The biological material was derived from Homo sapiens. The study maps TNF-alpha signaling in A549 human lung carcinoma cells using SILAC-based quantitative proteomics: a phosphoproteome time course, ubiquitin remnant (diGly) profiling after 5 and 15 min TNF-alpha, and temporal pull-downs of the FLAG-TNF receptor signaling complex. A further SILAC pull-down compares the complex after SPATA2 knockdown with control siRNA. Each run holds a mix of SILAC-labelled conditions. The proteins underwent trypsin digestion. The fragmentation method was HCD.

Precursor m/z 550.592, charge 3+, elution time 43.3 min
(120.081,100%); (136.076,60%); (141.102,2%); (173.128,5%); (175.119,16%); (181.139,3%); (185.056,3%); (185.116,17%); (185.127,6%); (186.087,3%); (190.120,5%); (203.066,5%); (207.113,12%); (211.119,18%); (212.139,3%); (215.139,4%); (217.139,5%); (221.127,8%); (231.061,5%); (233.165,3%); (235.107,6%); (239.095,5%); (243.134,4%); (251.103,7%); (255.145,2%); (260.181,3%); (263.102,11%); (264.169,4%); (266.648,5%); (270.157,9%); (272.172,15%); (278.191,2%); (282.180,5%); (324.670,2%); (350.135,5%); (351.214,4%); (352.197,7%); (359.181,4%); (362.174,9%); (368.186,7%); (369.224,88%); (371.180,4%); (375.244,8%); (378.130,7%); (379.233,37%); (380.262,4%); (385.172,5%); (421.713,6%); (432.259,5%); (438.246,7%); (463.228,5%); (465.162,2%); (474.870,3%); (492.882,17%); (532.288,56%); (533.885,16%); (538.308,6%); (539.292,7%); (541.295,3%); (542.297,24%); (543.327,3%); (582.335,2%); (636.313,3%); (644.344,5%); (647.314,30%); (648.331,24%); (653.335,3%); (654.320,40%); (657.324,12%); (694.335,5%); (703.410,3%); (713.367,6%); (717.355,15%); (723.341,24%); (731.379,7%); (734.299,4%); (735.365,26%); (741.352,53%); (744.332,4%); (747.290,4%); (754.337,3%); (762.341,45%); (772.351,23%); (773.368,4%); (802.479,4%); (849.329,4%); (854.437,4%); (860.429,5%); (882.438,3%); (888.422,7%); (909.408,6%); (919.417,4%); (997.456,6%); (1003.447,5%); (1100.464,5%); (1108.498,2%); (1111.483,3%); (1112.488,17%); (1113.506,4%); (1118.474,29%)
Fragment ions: y1 +R = 175.119; y2 +P = 272.172; y3 +P = 369.224; y3++ = 185.116; y4 +Y = 532.288; y4++ = 266.648; y5 +D = 647.314; y6 +D = 762.341; y7 +F = 909.408; b2 +(+42.01)-AR = 270.157; b4 +PA = 438.246; b5 +T = 539.292; b6 +D = 654.320; b7 +S = 741.352; b7++ = 371.180; b8 +F = 888.422; b9 +D = 1003.447; b10 +D = 1118.474; y2-NH3 = 255.145; y3-H2O = 351.214; y3-NH3 = 352.197; y6-H2O = 744.332; b6-H2O = 636.313; b7-H2O = 723.341; b7-H2O++ = 362.174; b10-H2O = 1100.464; a8 = 860.429; int. DS-H2O = 185.056; int. DS = 203.066; int. SF-CO = 207.113; int. DD = 231.061; int. SF = 235.107; int. FD = 263.102; int. DSF = 350.135; int. FDD = 378.130; int. PATD = 385.172; int. DSFD = 465.162; F immonium = 120.081; Y immonium = 136.076
Plausible peptides:
1. (+42.01)-ARPATDSFDDYPPR (confident, 99%)
PTMs: acetylation on the N-terminus
Backbone bonds with an ion: 11 of 13
Source protein: Eukaryotic translation initiation factor 4B (EIF4B, P23588)
Measured neutral mass: 1648.754 Da
Order not fixed by the main ion series: A1-R2, P3-A4